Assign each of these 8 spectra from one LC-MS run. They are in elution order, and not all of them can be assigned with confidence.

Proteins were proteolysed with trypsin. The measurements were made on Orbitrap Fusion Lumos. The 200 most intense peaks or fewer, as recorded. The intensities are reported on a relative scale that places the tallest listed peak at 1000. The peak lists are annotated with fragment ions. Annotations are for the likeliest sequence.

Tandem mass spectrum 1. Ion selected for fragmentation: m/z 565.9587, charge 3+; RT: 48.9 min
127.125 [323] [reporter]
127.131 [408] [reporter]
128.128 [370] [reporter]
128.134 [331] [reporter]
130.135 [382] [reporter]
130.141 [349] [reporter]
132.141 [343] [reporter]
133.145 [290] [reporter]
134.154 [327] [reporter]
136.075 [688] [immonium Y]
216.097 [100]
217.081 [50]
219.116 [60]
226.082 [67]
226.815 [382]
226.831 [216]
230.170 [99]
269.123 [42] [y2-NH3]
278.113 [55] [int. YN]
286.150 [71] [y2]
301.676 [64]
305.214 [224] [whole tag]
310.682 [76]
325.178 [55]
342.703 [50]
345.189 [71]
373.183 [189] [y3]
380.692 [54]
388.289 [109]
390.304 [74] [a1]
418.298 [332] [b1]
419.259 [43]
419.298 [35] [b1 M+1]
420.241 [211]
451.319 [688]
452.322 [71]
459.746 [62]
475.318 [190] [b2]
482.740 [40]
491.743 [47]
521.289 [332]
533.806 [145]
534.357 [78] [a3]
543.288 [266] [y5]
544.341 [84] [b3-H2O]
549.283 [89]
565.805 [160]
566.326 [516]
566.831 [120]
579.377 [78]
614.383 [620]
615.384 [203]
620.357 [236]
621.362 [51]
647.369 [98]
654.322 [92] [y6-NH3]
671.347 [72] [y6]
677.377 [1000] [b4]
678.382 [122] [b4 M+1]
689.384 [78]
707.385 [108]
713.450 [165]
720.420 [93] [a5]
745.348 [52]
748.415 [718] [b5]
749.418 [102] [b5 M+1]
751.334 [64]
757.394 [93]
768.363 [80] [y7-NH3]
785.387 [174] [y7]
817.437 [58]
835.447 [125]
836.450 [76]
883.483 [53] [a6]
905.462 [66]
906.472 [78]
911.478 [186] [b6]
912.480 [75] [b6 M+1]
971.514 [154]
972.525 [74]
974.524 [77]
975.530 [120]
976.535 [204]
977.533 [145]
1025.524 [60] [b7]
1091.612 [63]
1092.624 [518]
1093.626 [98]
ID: (tmtpro)-IGSDAYNQGLSE(-h2o)R (80%); (tmtpro)-IGSDAYNQGLS(-h2o)ER (5%)
The site of the modification is ambiguous.

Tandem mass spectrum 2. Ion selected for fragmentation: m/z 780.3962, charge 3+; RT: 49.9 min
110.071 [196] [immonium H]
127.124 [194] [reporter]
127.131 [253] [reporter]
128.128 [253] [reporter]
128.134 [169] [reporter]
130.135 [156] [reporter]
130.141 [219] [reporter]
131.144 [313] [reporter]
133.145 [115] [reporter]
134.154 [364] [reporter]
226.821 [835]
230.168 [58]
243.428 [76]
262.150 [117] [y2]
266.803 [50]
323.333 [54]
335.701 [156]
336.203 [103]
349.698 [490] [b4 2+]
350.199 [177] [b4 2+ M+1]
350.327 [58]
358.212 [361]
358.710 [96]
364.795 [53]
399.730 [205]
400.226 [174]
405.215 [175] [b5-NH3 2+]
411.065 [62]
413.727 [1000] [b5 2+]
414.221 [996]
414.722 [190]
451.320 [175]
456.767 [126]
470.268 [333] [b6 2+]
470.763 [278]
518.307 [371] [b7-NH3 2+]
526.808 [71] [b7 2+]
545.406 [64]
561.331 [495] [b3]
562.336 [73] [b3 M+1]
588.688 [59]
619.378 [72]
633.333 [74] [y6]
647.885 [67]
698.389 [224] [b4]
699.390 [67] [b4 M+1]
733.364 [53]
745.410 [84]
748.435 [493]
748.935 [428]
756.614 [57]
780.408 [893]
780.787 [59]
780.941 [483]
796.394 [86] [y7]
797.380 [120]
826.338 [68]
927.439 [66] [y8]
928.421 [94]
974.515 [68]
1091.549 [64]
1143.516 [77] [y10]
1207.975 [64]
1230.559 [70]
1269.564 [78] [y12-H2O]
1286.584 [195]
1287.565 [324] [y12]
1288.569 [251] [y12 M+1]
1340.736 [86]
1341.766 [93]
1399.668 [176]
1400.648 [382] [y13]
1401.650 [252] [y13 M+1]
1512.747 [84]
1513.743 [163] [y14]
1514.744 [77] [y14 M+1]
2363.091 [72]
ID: (tmtpro)-AANHQIIGSSQ(deam)MYATAQSR (85%); (tmtpro)-AANHQIIGSSQMYATAQ(deam)SR (5%)
The site of the modification is ambiguous.

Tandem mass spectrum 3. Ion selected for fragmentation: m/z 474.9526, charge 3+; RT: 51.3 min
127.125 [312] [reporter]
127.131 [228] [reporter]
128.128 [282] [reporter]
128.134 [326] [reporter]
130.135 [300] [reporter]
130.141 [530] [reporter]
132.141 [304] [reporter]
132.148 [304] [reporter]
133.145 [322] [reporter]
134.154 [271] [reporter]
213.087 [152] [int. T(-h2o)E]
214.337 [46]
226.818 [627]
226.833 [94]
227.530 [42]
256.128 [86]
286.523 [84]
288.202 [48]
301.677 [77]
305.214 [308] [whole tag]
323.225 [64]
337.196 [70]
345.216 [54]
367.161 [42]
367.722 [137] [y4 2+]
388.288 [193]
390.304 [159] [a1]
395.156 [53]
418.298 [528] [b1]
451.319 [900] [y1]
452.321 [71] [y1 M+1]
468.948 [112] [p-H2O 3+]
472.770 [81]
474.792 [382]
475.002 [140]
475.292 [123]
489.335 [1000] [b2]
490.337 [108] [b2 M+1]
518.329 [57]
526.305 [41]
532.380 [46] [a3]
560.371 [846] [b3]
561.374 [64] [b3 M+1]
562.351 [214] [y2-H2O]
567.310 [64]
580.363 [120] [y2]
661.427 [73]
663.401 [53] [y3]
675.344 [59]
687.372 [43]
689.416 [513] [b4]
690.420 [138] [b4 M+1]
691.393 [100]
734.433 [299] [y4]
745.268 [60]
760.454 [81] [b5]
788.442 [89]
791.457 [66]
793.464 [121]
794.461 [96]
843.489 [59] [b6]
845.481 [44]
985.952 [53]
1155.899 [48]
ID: (tmtpro)-LAAEAT(-h2o)EK(tmtpro) (90%)

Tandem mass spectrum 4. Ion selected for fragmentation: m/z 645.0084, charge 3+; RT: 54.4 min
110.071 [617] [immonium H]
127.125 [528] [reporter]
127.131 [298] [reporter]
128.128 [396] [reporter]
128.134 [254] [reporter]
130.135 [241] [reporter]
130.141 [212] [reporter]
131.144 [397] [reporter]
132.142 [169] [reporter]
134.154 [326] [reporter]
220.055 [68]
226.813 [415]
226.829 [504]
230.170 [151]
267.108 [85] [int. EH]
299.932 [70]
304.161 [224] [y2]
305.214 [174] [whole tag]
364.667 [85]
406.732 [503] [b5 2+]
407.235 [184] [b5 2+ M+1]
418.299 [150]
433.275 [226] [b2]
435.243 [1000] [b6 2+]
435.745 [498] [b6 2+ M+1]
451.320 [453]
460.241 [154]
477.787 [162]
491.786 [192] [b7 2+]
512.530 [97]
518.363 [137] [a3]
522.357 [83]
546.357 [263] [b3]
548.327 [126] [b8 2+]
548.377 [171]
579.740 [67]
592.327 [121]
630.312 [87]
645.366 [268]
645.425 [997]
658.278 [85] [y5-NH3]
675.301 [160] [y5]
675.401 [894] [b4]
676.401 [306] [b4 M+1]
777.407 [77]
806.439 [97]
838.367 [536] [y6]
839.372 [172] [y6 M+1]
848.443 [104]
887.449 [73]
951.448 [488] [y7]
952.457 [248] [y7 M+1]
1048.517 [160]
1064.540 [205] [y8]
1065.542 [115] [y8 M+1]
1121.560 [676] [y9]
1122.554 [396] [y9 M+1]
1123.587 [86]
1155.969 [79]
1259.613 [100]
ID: (tmtpro)-AGIEHGLLYNQEQ(deam)R (95%)

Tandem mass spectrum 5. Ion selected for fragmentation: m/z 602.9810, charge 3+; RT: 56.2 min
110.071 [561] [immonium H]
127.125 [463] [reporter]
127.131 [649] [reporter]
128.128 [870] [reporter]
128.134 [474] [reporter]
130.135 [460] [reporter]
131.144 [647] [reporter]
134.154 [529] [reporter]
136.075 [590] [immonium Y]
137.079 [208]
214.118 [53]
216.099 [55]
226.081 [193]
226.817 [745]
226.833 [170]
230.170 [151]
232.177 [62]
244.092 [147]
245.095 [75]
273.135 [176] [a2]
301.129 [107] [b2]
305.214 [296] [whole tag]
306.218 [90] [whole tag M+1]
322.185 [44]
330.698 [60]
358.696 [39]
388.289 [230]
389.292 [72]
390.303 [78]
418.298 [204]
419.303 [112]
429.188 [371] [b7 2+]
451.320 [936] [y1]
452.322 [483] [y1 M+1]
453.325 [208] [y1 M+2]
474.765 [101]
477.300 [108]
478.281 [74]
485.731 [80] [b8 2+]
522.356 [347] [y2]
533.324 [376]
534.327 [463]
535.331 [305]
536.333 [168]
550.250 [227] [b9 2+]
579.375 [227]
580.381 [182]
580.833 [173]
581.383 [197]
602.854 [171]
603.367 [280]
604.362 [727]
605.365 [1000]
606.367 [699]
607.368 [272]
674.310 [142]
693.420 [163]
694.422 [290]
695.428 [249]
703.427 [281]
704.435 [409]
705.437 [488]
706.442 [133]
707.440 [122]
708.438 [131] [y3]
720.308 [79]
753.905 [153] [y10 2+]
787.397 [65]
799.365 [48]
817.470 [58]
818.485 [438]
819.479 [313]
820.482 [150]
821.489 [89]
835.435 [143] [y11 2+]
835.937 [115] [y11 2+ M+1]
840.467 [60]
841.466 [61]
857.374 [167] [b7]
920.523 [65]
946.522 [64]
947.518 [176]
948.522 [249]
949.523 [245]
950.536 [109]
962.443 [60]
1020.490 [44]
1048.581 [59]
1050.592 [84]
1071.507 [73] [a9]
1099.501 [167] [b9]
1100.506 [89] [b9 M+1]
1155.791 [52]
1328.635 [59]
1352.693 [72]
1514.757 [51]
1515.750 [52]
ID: HYGRPMDIEWAK(tmtpro) (99%)

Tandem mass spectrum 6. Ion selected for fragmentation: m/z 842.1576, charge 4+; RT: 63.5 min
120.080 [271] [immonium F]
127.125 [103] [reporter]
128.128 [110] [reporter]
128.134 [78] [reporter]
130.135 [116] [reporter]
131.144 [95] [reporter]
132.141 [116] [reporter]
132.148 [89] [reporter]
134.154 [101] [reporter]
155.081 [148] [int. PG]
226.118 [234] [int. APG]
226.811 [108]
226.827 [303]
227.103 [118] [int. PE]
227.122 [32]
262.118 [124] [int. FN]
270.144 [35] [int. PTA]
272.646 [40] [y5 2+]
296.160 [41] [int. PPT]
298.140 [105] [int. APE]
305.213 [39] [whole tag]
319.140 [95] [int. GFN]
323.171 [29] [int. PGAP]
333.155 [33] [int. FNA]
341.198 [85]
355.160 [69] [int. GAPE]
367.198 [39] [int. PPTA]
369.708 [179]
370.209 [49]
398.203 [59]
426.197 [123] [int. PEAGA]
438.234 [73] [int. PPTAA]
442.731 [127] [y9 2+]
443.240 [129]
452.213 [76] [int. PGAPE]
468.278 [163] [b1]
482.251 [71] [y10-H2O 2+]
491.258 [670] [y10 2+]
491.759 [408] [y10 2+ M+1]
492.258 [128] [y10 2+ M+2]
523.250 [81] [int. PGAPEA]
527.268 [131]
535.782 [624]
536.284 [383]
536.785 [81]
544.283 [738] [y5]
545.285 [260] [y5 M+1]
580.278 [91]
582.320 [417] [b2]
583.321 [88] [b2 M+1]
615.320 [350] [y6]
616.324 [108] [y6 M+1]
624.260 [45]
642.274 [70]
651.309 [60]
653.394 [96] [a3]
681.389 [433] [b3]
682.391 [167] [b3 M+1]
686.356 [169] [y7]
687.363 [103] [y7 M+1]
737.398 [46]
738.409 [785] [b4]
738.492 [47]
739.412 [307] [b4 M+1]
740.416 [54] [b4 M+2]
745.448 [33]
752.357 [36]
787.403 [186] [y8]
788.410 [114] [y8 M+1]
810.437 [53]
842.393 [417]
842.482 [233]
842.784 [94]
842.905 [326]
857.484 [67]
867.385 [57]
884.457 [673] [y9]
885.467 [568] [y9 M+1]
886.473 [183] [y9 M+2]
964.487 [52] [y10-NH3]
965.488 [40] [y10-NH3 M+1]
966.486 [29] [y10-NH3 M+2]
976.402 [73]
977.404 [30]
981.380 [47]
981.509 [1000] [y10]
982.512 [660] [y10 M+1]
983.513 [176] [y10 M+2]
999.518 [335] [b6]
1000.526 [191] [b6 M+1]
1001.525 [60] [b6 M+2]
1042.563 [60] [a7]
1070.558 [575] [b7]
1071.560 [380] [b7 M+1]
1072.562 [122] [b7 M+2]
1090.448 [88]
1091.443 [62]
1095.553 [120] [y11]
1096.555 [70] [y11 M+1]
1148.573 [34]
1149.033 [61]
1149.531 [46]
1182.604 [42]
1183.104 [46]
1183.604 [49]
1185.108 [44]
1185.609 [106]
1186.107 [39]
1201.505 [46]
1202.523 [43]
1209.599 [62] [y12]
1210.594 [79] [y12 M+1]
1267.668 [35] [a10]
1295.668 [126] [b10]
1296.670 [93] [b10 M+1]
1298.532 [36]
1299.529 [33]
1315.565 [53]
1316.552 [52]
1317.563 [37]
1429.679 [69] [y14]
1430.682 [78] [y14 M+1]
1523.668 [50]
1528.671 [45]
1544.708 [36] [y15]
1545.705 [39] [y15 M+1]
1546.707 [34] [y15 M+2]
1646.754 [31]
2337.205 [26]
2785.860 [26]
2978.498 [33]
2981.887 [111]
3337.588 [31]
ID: (tmtpro)-YNVGFNAPGAPEAGATN(deam)GYNNPPTAAPGNTR (98%)

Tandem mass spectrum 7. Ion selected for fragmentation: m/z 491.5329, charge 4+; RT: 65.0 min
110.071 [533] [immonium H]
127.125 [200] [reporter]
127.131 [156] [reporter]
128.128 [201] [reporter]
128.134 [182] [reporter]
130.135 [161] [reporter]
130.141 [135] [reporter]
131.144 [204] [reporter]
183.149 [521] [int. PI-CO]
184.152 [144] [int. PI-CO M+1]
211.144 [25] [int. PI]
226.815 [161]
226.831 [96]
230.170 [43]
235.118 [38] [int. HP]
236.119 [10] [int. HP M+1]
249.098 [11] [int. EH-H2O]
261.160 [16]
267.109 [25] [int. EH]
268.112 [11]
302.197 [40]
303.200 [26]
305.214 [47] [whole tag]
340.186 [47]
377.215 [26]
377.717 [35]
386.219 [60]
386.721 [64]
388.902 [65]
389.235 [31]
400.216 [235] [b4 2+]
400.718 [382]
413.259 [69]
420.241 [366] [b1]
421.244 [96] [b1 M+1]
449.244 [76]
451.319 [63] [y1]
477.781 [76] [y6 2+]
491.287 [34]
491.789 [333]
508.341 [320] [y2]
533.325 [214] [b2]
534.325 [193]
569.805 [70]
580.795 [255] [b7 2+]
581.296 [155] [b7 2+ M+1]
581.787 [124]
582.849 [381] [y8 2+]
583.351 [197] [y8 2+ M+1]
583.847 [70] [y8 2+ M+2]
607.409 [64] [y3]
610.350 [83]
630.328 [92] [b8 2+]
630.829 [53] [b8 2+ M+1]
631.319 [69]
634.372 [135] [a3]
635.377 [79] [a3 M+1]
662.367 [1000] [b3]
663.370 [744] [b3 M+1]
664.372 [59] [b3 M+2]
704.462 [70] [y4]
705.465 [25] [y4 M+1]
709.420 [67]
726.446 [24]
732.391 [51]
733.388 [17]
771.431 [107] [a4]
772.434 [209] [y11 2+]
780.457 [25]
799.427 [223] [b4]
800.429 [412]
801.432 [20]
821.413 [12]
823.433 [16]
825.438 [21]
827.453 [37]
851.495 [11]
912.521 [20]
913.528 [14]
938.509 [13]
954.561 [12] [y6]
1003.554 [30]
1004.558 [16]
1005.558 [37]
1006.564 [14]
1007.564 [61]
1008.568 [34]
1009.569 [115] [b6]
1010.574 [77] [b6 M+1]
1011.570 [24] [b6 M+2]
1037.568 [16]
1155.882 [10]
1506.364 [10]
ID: (tmtpro)-DLEHPIEVPVGK(tmtpro) with a sodium ion in place of a proton (+21.982 Da); the site is not settled (90%)

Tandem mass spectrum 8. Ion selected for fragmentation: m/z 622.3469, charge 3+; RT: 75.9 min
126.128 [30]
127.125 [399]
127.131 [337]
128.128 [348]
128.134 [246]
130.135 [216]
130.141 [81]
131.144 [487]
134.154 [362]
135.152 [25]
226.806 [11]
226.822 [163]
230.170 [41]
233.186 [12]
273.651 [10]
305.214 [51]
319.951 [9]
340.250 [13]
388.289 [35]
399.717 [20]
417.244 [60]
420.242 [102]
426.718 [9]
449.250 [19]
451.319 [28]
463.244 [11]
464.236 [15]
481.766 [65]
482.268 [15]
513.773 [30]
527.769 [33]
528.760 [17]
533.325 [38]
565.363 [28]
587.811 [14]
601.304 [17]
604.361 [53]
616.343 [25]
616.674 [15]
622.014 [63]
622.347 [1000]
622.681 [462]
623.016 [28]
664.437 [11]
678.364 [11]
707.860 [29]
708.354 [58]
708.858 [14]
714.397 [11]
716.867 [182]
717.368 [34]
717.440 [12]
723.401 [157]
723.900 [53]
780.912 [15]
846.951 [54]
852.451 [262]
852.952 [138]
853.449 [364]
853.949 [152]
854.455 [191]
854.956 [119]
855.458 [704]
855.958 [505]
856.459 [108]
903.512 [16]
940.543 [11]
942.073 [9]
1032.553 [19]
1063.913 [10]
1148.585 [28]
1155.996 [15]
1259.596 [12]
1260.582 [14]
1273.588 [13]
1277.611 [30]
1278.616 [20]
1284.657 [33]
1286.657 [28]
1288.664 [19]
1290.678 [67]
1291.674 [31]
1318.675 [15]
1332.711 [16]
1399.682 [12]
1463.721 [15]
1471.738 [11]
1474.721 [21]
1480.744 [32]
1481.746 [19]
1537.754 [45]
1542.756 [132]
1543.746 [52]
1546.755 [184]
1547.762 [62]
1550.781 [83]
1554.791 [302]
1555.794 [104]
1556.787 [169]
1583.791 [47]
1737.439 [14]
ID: none found